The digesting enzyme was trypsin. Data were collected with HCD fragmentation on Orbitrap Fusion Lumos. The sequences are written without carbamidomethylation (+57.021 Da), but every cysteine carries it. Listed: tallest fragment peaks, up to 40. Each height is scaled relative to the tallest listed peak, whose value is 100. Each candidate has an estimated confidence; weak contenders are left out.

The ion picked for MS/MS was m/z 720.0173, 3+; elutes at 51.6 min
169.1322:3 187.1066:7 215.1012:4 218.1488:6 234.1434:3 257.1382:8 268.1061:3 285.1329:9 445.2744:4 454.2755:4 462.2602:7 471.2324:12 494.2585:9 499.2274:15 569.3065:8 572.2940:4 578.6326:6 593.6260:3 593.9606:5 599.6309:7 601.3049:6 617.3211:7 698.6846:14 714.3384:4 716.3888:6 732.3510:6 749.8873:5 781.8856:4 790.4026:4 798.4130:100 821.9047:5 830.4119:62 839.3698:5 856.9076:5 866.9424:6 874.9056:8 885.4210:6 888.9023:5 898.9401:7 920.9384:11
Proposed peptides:
#1 DVFHPVFDVDQQGRPVM[Oxidation]R - 0.90
PTMs: oxidation on M17
Formula: C95H144N28O28S
Explained intensity: 71%
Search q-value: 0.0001
Residues whose order the peaks leave open: D1-V2, F7-D8, V9-D10, Q11-R18
Peak annotations: a2 (187.1066), b2 (215.1012), y4-64 (454.2755), y8-64(2+) (462.2602), a4 (471.2324), y8(2+) (494.2585), b4 (499.2274), y10-64(2+) (569.3065), y15(3+) (599.6309), y10(2+) (601.3049), precursor-64(3+) (698.6846), y12(2+) (732.3510), y13-64(2+) (749.8873), y13(2+) (781.8856), y14-64(2+) (798.4130), y14-17(2+) (821.9047), y14(2+) (830.4119), y15-64(2+) (866.9424), y15(2+) (898.9401)